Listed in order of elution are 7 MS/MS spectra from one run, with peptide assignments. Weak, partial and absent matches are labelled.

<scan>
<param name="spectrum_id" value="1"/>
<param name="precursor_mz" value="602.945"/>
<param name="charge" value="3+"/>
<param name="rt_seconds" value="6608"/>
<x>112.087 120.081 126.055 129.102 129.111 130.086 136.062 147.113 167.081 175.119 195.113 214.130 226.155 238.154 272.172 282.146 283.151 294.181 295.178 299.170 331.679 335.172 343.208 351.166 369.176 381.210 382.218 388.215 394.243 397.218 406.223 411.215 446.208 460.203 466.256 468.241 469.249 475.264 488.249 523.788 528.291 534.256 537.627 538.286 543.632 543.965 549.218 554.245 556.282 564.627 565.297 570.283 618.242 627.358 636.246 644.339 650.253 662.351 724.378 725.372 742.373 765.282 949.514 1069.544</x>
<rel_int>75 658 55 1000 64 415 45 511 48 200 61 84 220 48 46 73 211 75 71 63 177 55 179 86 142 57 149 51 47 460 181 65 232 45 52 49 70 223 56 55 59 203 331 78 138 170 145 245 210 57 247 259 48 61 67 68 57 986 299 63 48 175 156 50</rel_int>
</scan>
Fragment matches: 129.102 y1-H2O, 662.351 y6, 120.081 imm. F, 147.113 y1, 130.086 y1-NH3, 570.283 p-H3PO4+++, 565.297 y5, 226.155 int PK, 283.151 y5++, 556.282 b6-H3PO4, 331.679 y6++, 382.218 b4-H3PO4, 549.218 b5-H2O, 369.176 int PPSS, 214.130 b2, 294.181 y2, 112.087 imm. R-NH3, 282.146 int PPS, 469.249 b5-H3PO4, 644.339 y6-H2O, 636.246 b6-H2O, 129.111 a1, 195.113 int PP, 381.210 y3, 468.241 y4, 460.203 b9-H3PO4++
Sequences that fit: {"RGS(+79.97)VSSVS(+79.97)PKPPSSFK": 0.90}
Protein match: Denticleless protein homolog (DTL, Q9NZJ0); Measured neutral mass: 1805.813 Da

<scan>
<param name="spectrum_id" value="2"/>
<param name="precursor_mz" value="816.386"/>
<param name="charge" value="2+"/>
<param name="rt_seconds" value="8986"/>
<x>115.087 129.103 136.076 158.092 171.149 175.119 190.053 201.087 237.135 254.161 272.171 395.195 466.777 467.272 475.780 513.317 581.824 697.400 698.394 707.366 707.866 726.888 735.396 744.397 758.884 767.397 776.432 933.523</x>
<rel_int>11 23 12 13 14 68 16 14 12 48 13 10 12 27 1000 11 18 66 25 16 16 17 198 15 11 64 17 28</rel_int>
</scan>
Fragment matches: 475.780 y9++, 175.119 y1, 697.400 y7, 767.397 p-H3PO4++, 254.161 int PR, 933.523 y9-NH3, 467.272 y9-NH3++, 581.824 y11++, 190.053 b1, 158.092 y1-NH3, 466.777 y9-H2O++, 513.317 y5
Sequences that fit: {"(+42.01)-M(+15.99)IS(+79.97)PDPRPSPGLAR": 0.90}
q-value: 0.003; Protein match: TRAF3-interacting JNK-activating modulator (TRAF3IP3, Q9Y228); Measured neutral mass: 1630.757 Da

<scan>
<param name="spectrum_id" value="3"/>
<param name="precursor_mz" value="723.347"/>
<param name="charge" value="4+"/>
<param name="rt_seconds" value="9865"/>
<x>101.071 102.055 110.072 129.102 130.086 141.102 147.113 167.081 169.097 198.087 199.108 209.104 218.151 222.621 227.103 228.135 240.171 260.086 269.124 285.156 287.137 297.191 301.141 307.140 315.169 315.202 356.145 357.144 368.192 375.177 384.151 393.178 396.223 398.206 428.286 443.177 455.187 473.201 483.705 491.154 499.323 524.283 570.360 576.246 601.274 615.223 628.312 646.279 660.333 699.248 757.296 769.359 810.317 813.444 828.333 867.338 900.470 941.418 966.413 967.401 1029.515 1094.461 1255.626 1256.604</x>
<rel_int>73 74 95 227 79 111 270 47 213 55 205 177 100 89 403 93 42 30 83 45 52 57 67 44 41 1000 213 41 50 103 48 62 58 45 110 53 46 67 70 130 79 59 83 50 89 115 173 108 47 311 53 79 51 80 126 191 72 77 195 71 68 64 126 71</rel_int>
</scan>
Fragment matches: 315.202 y3, 227.103 int PE, 699.248 b6, 147.113 y1, 129.102 y1-H2O, 356.145 int PEE, 169.097 int AP, 199.108 int PE-CO, 966.413 b9, 867.338 b8, 209.104 b2, 628.312 y13++, 491.154 int PS(+79.97)PE, 1255.626 y13, 615.223 int PEESGD, 141.102 int AP-CO, 428.286 y4, 646.279 b13-H2O++, 375.177 b4-H3PO4, 218.151 y2, 110.072 imm. H, 228.135 int VQ, 601.274 b6-H3PO4, 570.360 y6, 813.444 y9, 130.086 y1-NH3, 769.359 b8-H3PO4, 499.323 y5, 102.055 imm. E, 101.071 imm. Q, 900.470 y10, 483.705 b9++, 1029.515 y11, 301.141 b6-H3PO4++, 1094.461 b10, 396.223 int PAVQ, 297.191 y3-H2O, 443.177 int PEES, 576.246 b11++, 285.156 int VQG, 260.086 int SGD
Sequences that fit: {"HAPS(+79.97)PEPAVQGTGVAGVPEESGDAAAIPAK": 0.99}
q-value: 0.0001; Protein match: Uracil-DNA glycosylase (UNG, P13051); Measured neutral mass: 2889.359 Da

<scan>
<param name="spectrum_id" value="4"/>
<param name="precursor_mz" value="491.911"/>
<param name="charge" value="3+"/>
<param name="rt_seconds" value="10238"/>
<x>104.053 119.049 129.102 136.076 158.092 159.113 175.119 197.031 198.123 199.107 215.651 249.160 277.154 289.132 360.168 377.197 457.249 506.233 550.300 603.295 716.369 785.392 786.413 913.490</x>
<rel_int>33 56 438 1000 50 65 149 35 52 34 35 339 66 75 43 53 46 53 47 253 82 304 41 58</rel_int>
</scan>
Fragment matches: 136.076 imm. Y, 249.160 a2, 785.392 y7-H3PO4, 603.295 y5, 175.119 y1, 716.369 y6, 289.132 y2-NH3, 277.154 b2, 913.490 y8-H3PO4, 506.233 y4, 377.197 y3, 158.092 y1-NH3, 550.300 y10-H3PO4++, 457.249 y8-H3PO4++, 360.168 y3-NH3, 104.053 imm. M
Sequences that fit: {"YLSVKS(+79.97)LPEAMR": 0.99}
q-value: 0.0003; Protein match: Microtubule organization protein AKNA (AKNA, Q7Z591); Measured neutral mass: 1472.711 Da

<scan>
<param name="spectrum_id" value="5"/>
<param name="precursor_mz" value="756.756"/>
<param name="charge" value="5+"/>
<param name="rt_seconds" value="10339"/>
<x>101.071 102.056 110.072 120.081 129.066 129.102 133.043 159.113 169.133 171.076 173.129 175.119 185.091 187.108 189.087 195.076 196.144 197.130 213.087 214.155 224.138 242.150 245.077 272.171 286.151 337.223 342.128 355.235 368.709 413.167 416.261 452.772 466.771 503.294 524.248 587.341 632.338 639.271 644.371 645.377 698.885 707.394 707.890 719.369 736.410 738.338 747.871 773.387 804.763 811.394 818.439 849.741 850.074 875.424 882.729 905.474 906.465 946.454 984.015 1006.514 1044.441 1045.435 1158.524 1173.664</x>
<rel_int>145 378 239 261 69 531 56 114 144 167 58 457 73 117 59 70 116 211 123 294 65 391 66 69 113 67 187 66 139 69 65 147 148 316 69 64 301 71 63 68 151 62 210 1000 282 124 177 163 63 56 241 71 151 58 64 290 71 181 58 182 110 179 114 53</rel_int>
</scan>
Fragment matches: 719.369 y6, 175.119 y1, 242.150 int QL, 102.056 imm. E, 503.294 y4, 632.338 y5, 214.155 int QL-CO, 905.474 y8, 736.410 b6, 120.081 imm. F, 818.439 y7, 110.072 imm. H, 197.130 int PV, 1006.514 y9, 171.076 int TS-H2O, 466.771 b8++, 101.071 imm. Q, 169.133 int PV-CO, 368.709 b6++, 187.108 int SV, 159.113 int SV-CO, 286.151 y2-NH3, 245.077 int DE, 416.261 y3, 587.341 b10++, 189.087 int TS, 1173.664 b10
Sequences that fit: {"KTQQLHPVLQKPS(+79.97)VFGNDSDDDDETSVSESLQR": 0.60, "KTQQLHPVLQKPSVFGNDS(+79.97)DDDDETSVSESLQR": 0.25}
Positional isomers that this scan does not fully resolve.
Protein match: Nuclear speckle splicing regulatory protein 1 (NSRP1, Q9H0G5); Measured neutral mass: 3778.744 Da

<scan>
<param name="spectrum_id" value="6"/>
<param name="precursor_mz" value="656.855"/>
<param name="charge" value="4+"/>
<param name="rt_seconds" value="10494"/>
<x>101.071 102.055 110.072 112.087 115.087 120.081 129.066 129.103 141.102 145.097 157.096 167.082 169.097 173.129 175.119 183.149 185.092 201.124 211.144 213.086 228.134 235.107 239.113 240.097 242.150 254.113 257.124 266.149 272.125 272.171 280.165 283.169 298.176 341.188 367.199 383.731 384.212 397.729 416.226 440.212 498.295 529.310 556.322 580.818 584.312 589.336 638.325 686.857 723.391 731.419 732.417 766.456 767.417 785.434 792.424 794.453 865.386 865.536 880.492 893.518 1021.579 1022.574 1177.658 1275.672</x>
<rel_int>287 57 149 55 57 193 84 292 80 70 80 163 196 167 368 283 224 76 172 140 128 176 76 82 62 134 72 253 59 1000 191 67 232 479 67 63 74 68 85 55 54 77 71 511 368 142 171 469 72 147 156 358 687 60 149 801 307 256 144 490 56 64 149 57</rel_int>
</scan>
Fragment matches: 272.171 y2, 794.453 b8, 767.417 b15++, 893.518 b9, 341.188 b7++, 175.119 y1, 584.312 b6, 766.456 a8, 865.386 y7, 101.071 imm. Q, 183.149 int PL-CO, 266.149 int PAP, 298.176 int LSP, 185.092 int SP, 169.097 int PA, 280.165 int LSP-H2O, 211.144 int PL, 638.325 y11++, 173.129 int LS-CO, 167.082 int SP-H2O, 1177.658 y11-H3PO4, 880.492 b17++, 589.336 y11-H3PO4++, 254.113 int SPS-H2O, 228.134 int VQ, 416.226 b4, 141.102 int PA-CO, 157.096 int SP-CO, 201.124 int LS, 384.212 y7-H3PO4++, 257.124 int QQ, 556.322 y5-H3PO4, 145.097 a2, 397.729 b8++, 1022.574 b10 M+1, 242.150 int QL, 272.125 int SPS, 1021.579 b10, 112.087 imm. R-NH3
Sequences that fit: {"TASRPAPLVQQLSPSLLPNSKS(+79.97)PR": 0.75, "TASRPAPLVQQLSPSLLPNS(+79.97)KSPR": 0.20}
Positional isomers that this scan does not fully resolve.
Protein match: ATPase MORC2 (MORC2, Q9Y6X9); Measured neutral mass: 2623.391 Da

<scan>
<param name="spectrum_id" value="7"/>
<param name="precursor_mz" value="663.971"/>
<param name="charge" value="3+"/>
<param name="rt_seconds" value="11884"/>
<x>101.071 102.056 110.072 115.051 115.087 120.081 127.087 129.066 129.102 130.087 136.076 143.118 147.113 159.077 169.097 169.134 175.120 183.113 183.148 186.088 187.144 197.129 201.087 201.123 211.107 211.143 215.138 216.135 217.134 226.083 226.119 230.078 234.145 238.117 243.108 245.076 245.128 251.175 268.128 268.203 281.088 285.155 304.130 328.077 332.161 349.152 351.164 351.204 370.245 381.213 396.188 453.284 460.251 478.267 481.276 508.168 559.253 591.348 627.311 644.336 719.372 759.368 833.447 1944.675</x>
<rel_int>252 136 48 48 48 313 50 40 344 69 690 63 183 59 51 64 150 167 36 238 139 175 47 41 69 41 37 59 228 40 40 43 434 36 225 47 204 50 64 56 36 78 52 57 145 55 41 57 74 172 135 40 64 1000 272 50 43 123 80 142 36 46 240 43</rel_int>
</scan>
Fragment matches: 478.267 y4, 136.076 imm. Y, 234.145 y2, 129.102 y1-H2O, 120.081 imm. F, 481.276 b5-H3PO4, 101.071 imm. Q, 833.447 y8, 186.088 int GQ, 217.134 int PF-CO, 243.108 int GGQ, 245.128 int PF, 147.113 y1, 381.213 y3, 183.113 b2-H3PO4, 332.161 int PFS, 644.336 b6-H3PO4, 591.348 y5, 130.087 y1-NH3, 460.251 y4-H2O, 216.135 y2-H2O, 351.204 y6-H2O++, 349.152 int GQY, 508.168 int YDND, 115.051 int GG, 759.368 b7-H3PO4, 230.078 int DN, 211.143 int LP, 129.066 int AG, 281.088 b2, 183.148 int LP-CO
Sequences that fit: {"LS(+79.97)LGQYDNDAGGQLPFSK": 0.99}
Protein match: Tensin-3 (TNS3, Q68CZ2); Measured neutral mass: 1988.891 Da

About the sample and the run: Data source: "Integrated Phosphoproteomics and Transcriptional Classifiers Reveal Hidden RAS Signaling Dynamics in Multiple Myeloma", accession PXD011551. The sample comes from Homo sapiens. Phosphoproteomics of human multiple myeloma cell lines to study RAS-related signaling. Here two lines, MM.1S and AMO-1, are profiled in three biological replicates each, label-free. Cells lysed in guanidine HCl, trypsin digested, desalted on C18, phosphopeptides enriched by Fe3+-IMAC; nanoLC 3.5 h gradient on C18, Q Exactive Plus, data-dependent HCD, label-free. Conditions of this sample: health: multiple myeloma; strain: MM.1S; extract: phosphopeptide enrichment (Fe3+-IMAC). Proteolysis was carried out with trypsin. Instrument = Q Exactive Plus; fragmentation = HCD.